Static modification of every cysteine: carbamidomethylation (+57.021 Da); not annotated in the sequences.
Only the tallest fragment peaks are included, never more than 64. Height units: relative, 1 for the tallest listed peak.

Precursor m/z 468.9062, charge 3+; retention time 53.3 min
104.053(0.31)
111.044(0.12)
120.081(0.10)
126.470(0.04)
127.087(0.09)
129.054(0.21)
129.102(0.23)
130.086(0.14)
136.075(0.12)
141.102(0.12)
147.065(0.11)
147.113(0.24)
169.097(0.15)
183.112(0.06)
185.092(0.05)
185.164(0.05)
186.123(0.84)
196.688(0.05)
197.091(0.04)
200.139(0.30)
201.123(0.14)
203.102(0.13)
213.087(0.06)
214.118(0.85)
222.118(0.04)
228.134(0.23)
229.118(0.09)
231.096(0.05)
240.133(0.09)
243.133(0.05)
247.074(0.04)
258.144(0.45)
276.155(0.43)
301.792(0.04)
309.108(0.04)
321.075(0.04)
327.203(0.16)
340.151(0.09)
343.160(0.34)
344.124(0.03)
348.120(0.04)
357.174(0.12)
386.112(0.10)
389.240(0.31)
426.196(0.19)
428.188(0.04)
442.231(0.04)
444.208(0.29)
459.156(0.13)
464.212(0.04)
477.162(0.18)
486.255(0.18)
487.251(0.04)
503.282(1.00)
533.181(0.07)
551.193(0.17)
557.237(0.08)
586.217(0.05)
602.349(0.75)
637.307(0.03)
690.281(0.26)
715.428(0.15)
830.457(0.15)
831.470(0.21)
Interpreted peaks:
* 147.113 = y1
* 276.155 = y2
* 389.240 = y3
* 503.282 = y4
* 602.349 = y5
* 715.428 = y6
* 830.457 = y7
* 214.118 = b2
* 343.160 = b3
* 444.208 = b4
* 690.281 = b6
* 129.102 = y1-H2O
* 130.086 = y1-NH3
* 258.144 = y2-H2O
* 486.255 = y4-NH3
* 197.091 = b2-NH3
* 426.196 = b4-H2O
* 557.237 = b5-H2O
* 186.123 = a2
* 200.139 = NI-CO internal
* 201.123 = VE-CO internal
* 203.102 = ET-CO internal
* 213.087 = ET-H2O internal
* 228.134 = NI internal
* 229.118 = VE internal
* 231.096 = ET internal
* 243.133 = IE internal
* 247.074 = MD internal
* 327.203 = LVN internal
* 348.120 = TMD internal
* 357.174 = NIE internal
* 442.231 = DLVN internal
* 477.162 = ETMD internal
* 104.053 = imm(M)
Likeliest peptide: NVETMDLVNIEK - 0.99
Modified residues: none
Molecular formula: C59H101N15O22S
Calculated mass: 1403.6966 Da
Precursor error: +0.1 ppm
Backbone bonds with an ion: 10 of 11
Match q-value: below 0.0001
Source protein: dihydrolipoyllysine-residue succinyltransferase (SMACR_08326, A0A8S8ZL88)
Protein positions: 300-311
Species: Sordaria macrospora

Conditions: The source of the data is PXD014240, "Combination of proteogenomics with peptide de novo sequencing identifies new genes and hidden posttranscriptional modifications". Species of origin: Sordaria macrospora. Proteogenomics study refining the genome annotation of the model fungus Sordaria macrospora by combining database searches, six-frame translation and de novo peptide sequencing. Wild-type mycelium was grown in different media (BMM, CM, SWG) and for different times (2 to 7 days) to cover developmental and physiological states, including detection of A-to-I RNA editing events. The sample: strain: R19027 (wild type); genotype: wild type; genome: PRJNA391581; material: mycelium; time: 7 days; medium: BMM liquid medium; method: trypsin digestion, pH 8. Cleavage enzyme: trypsin.